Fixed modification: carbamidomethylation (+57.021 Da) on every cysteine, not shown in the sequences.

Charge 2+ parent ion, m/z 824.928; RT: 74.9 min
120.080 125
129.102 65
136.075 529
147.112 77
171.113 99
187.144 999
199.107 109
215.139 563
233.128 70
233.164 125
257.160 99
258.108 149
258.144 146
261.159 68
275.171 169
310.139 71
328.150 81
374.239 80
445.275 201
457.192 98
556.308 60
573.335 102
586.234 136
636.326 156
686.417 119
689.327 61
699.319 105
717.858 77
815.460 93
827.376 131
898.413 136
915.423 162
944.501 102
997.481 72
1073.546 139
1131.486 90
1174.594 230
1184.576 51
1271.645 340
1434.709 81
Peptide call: TIYPTEEELQAVQK [very high, 99%]
PTMs: none
Theoretical neutral mass: 1647.8356 Da
Bonds covered: 12 of 13
Protein match: Zinc finger RNA-binding protein (ZFR, Q96KR1)
Order taken from the database: T1-I2
Explained peaks: 147.11 = y1 | 275.17 = y2 | 374.24 = y3 | 445.28 = y4 | 573.34 = y5 | 686.42 = y6 | 815.46 = y7 | 944.50 = y8 | 1073.55 = y9 | 1174.59 = y10 | 1271.65 = y11 | 636.33 = y11(2+) | 1434.71 = y12 | 717.86 = y12(2+) | 215.14 = b2 | 129.10 = y1-H2O | 257.16 = y2-H2O | 258.14 = y2-NH3 | 556.31 = y5-NH3 | 187.14 = a2 | 171.11 = int. AV | 199.11 = int. PT | 310.14 = int. PTE-H2O | 328.15 = int. PTE | 457.19 = int. PTEE | 586.23 = int. PTEEE | 699.32 = int. PTEEEL | 136.08 = imm Y

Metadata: Species sampled: Homo sapiens. Conditions of this sample: clinical group: histologically normal; time: adult; material: B cells; extract: basic reversed-phase peptide fractionation; method: basic reversed-phase fractionation, LTQ Orbitrap Elite; fraction: 23. Fragmentation was carried out by HCD.